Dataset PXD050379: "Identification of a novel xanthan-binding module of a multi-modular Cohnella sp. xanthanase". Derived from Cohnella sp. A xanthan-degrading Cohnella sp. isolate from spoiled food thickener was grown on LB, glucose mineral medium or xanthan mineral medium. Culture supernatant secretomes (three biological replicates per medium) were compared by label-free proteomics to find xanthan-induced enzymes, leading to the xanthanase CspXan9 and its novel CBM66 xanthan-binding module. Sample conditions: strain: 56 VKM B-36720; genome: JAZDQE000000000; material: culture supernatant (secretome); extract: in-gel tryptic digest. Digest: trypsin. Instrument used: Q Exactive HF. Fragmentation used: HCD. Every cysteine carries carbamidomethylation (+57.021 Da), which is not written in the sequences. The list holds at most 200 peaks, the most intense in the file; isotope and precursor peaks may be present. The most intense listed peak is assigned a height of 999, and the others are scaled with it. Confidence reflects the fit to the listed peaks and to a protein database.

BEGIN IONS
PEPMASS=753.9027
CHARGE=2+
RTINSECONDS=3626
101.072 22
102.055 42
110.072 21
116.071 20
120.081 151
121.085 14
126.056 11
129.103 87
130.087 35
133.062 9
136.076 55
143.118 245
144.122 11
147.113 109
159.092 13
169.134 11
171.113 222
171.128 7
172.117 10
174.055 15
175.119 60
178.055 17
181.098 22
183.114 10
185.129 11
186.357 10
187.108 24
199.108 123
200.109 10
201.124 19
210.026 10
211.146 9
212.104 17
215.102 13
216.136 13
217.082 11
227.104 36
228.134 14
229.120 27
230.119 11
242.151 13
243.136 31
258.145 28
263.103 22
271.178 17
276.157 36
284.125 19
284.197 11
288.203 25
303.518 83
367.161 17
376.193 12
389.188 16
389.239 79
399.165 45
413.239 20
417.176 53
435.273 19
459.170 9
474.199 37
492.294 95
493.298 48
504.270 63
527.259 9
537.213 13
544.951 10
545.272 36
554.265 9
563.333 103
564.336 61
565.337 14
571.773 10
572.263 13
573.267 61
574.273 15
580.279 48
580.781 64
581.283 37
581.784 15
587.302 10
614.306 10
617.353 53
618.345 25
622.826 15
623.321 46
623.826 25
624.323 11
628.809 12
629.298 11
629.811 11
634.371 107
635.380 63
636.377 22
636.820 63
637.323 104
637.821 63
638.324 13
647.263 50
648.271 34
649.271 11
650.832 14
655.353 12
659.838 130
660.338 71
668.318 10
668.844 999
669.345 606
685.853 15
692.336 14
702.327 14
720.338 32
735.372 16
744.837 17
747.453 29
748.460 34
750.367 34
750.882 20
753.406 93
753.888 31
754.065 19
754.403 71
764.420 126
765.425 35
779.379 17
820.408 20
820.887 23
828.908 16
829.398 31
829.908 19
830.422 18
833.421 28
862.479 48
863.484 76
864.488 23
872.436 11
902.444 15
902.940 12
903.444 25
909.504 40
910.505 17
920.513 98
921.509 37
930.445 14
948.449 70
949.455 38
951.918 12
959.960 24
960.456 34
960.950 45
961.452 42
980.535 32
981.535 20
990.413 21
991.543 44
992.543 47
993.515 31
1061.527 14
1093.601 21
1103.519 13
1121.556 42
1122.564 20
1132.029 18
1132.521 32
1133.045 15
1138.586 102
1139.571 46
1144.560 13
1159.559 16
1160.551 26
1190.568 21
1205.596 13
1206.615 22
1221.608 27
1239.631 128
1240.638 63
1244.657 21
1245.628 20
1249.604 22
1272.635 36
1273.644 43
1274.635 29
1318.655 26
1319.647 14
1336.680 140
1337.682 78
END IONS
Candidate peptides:
- AVPTW[+31.9898]GVFLDLEK, strong
Modifications: dioxidation on W5; Molecular formula: C71H107N15O21; Calculated monoisotopic mass: 1505.7766 Da; Share of listed intensity explained: 55%; Bonds covered: 11 of 12; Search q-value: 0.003; Neutral mass: 1505.791 Da
Fragment annotation: 102.055 imm. E | 120.081 imm. F | 121.085 imm. F isotope | 129.103 y1-H2O | 130.087 y1-NH3 | 143.118 a2 | 144.122 a2 isotope | 147.113 y1 | 159.092 imm. W | 171.113 b2 | 172.117 b2 isotope | 181.098 int(PT-H2O) | 199.108 int(PT) | 201.124 int(LD-CO) | 229.120 int(LD) | 243.136 int(LE) | 258.145 y2-H2O | 276.157 y2 | 389.239 y3 | 399.165 int(PTW[+31.9898]-H2O) | 417.176 int(PTW[+31.9898]) | 474.199 int(PTW[+31.9898]G) | 504.270 y4 | 573.267 int(PTW[+31.9898]GV) | 574.273 int(PTW[+31.9898]GV) isotope | 617.353 y5 | 659.838 y11-H2O++ | 660.338 y11-H2O++ isotope | 668.844 y11++ | 669.345 y11++ isotope | 720.338 int(PTW[+31.9898]GVF) | 764.420 y6 | 765.425 y6 isotope | 863.484 y7 | 864.488 y7 isotope | 872.436 b8-H2O | 920.513 y8 | 921.509 y8 isotope | 1121.556 y9-NH3 | 1122.564 y9-NH3 isotope | 1138.586 y9 | 1221.608 y10-H2O | 1239.631 y10 | 1240.638 y10 isotope | 1318.655 y11-H2O | 1336.680 y11 | 1337.682 y11 isotope